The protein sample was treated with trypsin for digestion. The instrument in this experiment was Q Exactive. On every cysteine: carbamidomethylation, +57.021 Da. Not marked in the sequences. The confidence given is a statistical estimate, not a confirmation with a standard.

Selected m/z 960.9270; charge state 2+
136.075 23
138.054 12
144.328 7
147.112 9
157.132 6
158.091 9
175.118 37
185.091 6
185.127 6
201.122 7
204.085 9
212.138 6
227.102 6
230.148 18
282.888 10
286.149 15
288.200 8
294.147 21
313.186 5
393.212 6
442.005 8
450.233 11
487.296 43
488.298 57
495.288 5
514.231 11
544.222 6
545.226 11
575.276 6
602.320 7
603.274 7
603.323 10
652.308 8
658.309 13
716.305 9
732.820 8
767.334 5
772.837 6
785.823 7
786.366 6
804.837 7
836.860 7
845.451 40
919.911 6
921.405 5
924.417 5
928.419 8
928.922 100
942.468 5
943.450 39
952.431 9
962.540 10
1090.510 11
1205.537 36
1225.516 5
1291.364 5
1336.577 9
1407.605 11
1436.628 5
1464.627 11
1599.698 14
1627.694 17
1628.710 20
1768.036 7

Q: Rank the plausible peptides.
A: LAEQAERYEDMAGYM[Oxidation]K, good, 95%

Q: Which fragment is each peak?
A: 136.08 is immonium Y | 147.11 is y1 | 157.13 is a2 | 185.13 is b2 | 230.15 is y2-CH4SO | 294.15 is y2 | 393.21 is y3-CH4SO | 450.23 is y4-CH4SO | 514.23 is y4 | 603.27 is b10^2 | 652.31 is y6-CH4SO | 716.31 is y6 | 732.82 is b13^2 | 767.33 is y7-CH4SO | 928.92 is precursor-CH4SO^2 | 943.45 is b8-H2O | 1090.51 is b9 | 1205.54 is b10 | 1336.58 is b11 | 1407.61 is b12 | 1464.63 is b13 | 1599.70 is a14 | 1627.69 is b14 | 1628.71 is b14 isotope

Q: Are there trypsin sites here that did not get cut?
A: The sequence shows 1: after R7.

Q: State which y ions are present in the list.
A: y1, y2, y4 and y6.